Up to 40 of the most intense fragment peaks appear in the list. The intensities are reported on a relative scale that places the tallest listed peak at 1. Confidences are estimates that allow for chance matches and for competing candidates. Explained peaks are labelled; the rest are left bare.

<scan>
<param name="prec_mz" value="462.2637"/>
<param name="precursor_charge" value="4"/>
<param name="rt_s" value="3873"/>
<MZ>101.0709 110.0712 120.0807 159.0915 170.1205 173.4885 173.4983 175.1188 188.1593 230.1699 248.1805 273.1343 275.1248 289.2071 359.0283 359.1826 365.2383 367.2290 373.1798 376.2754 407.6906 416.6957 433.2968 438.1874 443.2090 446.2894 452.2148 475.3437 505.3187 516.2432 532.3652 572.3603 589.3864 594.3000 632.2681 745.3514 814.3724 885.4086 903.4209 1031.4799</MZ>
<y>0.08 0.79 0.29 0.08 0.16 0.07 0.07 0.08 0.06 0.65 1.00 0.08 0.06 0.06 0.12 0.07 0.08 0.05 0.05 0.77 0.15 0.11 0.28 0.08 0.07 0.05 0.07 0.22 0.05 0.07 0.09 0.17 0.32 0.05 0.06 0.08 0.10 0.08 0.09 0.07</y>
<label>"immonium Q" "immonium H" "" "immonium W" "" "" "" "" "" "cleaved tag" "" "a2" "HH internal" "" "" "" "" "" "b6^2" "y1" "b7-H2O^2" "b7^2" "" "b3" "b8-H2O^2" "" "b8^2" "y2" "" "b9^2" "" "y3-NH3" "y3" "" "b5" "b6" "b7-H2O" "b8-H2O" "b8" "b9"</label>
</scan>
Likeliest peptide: NWHHGLSAQILNVK(tmt) (99%)
Mods: a TMT 6/10/11-plex tag on K14
Molecular formula: C81[13C]4H133N24[15N]O21
Intensity explained: 62%
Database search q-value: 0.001
Residues whose order the peaks leave open: N1-H3, H4-G5

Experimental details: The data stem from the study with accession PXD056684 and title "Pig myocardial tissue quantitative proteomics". Sampled organism(s): Sus scrofa domesticus. Sample conditions: strain: Large White; material: myocardial tissue. Cleavage enzyme: trypsin. Acquisition details: instrument Orbitrap Fusion, fragmentation HCD.